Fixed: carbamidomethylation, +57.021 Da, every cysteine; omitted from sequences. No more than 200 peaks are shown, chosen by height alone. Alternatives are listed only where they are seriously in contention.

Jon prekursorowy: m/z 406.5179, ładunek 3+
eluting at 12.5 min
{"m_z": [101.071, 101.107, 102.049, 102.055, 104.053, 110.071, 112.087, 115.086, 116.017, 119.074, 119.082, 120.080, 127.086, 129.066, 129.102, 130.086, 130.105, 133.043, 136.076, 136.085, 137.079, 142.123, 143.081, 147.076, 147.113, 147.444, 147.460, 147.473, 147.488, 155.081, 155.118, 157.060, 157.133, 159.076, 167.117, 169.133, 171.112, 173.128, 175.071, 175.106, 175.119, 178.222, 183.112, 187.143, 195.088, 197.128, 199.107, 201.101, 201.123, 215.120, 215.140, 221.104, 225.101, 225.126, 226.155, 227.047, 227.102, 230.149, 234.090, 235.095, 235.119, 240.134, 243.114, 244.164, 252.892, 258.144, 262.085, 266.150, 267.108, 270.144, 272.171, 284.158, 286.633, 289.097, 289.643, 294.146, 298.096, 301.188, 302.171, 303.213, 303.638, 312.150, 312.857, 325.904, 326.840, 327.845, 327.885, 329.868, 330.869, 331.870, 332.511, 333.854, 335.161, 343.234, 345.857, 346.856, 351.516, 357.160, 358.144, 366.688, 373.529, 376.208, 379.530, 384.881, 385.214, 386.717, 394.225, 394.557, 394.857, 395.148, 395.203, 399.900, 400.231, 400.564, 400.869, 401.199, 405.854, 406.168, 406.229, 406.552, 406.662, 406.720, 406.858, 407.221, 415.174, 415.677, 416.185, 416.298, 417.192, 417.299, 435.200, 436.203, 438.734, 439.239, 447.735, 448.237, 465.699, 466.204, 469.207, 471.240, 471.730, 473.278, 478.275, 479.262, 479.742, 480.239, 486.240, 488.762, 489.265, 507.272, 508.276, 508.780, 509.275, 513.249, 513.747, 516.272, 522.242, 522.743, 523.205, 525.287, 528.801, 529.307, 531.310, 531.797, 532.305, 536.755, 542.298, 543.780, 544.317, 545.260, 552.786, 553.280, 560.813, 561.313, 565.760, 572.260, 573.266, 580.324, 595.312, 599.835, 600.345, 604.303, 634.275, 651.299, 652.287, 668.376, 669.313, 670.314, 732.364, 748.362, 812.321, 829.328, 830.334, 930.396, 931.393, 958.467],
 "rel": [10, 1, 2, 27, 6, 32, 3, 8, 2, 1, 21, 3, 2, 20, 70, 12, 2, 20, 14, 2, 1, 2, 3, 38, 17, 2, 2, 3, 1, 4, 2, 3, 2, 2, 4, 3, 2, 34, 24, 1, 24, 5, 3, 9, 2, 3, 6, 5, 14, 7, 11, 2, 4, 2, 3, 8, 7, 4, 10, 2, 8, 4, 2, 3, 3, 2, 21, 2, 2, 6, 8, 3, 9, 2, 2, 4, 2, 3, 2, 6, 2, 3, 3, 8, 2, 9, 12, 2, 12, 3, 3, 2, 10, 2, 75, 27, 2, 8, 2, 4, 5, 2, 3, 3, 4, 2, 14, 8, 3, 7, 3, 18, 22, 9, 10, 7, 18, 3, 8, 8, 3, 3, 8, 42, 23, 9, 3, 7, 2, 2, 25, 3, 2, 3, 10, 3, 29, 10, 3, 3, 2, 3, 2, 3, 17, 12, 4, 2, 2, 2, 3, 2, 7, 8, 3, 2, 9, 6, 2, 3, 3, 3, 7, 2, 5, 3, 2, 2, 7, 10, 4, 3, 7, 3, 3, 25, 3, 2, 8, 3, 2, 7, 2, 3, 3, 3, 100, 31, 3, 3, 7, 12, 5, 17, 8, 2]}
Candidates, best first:
* SSLTCPHCQK	99%
Elemental formula: C48H80N16O17S2 | Mass error: -0.8 ppm | Explained intensity: 37% | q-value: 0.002
Assignments:
Q immonium: 101.07
K immonium: 101.11
H immonium: 110.07
y1-H2O: 129.10
y1-NH3: 130.09
y1-H2O isotope: 130.11
C(cam) immonium: 133.04
a2: 147.08
y1: 147.11
b2-H2O: 157.06
b2: 175.07
y2-NH3: 258.14
b3-H2O: 270.14
int(SLT-H2O): 284.16
y4 2+: 286.63
int(SLT): 302.17
y5 2+: 335.16
int(CPH): 395.15
y6 2+: 415.17
y6 2+ isotope: 415.68
y6 2+ 2nd isotope: 416.19
y3-H2O: 417.19
y3: 435.20
y3 isotope: 436.20
y7 2+: 465.70
y7 2+ isotope: 466.20
y8 2+: 522.24
y8 2+ isotope: 522.74
int(PHCQ): 523.21
y9 2+: 565.76
y4: 572.26
y4 isotope: 573.27
y5-NH3: 652.29
y5: 669.31
y5 isotope: 670.31
y6-NH3: 812.32
y7: 930.40
y7 isotope: 931.39
Likely co-fragmented peptide: KMPEHSTLM[+15.9949]K, 3+, precursor 406.54. Ions: y2 294.15, b4 486.24, y4 508.28, y5 595.31, y6 732.36, y8 958.47

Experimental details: Conditions of this sample: run type: standard; material: synthetic tryptic peptide pool. Instrument = Orbitrap Fusion ETD; fragmentation = HCD. These are synthetic peptides, not a digest.